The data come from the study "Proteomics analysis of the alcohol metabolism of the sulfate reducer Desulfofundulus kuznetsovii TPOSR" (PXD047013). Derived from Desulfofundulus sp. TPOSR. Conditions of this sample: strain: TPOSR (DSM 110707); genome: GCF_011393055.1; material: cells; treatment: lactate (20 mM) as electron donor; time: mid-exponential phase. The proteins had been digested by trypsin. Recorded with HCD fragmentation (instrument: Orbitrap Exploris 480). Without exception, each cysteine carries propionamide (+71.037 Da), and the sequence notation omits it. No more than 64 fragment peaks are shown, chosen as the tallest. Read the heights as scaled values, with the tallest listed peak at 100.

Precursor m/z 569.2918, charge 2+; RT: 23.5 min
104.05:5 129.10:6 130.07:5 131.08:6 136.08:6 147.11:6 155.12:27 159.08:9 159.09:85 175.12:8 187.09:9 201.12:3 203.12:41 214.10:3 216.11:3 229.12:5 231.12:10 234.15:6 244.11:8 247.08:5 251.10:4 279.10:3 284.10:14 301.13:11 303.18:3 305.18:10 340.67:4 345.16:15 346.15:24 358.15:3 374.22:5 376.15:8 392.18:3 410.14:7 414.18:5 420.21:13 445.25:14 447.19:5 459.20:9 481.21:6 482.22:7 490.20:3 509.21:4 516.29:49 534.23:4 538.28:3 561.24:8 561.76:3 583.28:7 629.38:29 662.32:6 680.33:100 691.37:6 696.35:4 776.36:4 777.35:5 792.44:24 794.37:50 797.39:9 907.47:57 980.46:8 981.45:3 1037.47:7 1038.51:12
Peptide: VMDYIAAAQR [99%]
Mods: none; Monoisotopic mass: 1136.5648 Da; Mass error: +3.7 ppm; Explained intensity: 37%; Backbone bonds with an ion: 9 of 9; Protein match: 2Fe-2S iron-sulfur cluster binding domain-containing protein (SAMN02745219_03088, A0A1M6L940); Position in protein: 129-138; Measured neutral mass: 1136.569 Da; Residues the ladder does not order: none
Marked peaks:
- y1, 175.12
- y2, 303.18
- y3, 374.22
- y4, 445.25
- y5, 516.29
- y6, 629.38
- y7, 792.44
- y8, 907.47
- y9, 1038.51
- b2, 231.12
- b3, 346.15
- b4, 509.21
- a2, 203.12
- a4, 481.21
- int DYI, 392.18
- int MDY, 410.14
- imm. M, 104.05
- imm. Y, 136.08